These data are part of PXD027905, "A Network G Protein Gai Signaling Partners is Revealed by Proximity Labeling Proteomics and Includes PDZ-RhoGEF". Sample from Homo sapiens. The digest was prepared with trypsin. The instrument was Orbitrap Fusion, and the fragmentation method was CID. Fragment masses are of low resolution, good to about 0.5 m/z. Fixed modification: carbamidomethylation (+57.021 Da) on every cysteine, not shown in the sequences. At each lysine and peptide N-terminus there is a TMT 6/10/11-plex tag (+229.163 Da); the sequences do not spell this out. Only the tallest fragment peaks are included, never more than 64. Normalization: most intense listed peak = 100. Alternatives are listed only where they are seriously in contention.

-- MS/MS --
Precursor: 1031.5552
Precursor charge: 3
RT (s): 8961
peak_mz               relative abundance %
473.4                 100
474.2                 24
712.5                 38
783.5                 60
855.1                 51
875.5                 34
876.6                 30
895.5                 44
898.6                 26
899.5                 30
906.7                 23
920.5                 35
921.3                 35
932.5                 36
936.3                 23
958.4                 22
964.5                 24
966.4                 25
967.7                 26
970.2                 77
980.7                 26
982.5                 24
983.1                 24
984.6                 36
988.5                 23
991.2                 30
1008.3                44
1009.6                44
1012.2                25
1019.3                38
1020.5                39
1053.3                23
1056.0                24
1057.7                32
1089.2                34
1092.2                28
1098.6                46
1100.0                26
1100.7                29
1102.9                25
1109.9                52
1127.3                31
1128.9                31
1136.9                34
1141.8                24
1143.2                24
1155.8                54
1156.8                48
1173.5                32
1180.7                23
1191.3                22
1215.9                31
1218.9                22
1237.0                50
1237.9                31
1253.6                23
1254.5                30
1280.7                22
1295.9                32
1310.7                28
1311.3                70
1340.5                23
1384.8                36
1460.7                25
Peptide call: AIANLYGPLMALNHMVQQDYFPK [confident, 99%]
Mods: only the fixed ones; Molecular formula: C137[13C]8H224N32[15N]2O36S2; Calculated mass: 3091.6393 Da; Precursor error: +1.4 ppm; Protein's organism: Homo sapiens; Neutral mass: 3091.644 Da; Stretches of unproven order: A1-I2, A3-L5, P8-H14, P22-K23
Labelled peaks: y2 at 473.4, y2 13C at 474.2, b5 at 712.5, y4 at 783.5, b14++ at 855.1, b6 at 875.5, y5 at 898.6, b15++ at 920.5, b7 at 932.5, b16++ at 970.2, b18++ at 1098.6, y17-H2O++ at 1100.7, y17++ at 1109.9, b19++ at 1155.8, y18++ at 1191.3, b20++ at 1237.0, y8 at 1253.6, b21++ at 1310.7, y21++ at 1340.5, y9 at 1384.8